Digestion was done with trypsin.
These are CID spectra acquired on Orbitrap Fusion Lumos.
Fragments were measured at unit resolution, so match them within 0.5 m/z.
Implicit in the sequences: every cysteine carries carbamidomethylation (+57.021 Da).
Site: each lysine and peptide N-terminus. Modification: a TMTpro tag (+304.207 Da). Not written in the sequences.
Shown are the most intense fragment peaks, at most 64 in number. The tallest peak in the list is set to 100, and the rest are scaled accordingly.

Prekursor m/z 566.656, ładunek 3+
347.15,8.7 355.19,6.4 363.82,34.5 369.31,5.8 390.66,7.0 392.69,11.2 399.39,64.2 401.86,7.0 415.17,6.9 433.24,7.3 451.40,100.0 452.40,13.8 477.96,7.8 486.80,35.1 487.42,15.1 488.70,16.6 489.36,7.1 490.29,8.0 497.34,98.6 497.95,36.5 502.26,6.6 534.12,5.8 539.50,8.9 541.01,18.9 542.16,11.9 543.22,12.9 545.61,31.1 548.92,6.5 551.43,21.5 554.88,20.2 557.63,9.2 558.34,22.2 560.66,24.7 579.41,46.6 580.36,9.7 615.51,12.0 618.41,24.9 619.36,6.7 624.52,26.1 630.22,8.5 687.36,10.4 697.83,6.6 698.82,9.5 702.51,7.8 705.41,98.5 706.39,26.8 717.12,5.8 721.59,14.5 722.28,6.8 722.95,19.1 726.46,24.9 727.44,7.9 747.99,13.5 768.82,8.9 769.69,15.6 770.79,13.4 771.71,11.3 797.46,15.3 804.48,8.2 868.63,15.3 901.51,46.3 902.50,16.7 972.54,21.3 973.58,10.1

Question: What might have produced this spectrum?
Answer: {"GQGASPVAM[+15.9949]QK": "very high, 99%"}

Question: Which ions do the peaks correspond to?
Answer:
y3²⁺: 363.82
y4²⁺: 399.39
b6²⁺: 401.86
y1-H2O: 433.24
y1 or b7²⁺: 451.40
b8-H2O²⁺: 477.96
b8²⁺: 486.80
b2: 490.29
y6²⁺: 497.34
y7²⁺: 541.01
b9-H2O²⁺: 551.43
y2: 579.41
y2 M+1: 580.36
b10-H2O²⁺: 615.51
b4: 618.41
b4 M+1: 619.36
b10²⁺: 624.52
b5-H2O: 687.36
b5: 705.41
b5 M+1: 706.39
y3: 726.46
y3 M+1: 727.44
y4: 797.46
b7: 901.51
b7 M+1: 902.50
b8: 972.54
b8 M+1: 973.58

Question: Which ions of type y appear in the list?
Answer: y2, y3, y4, y6 and y7.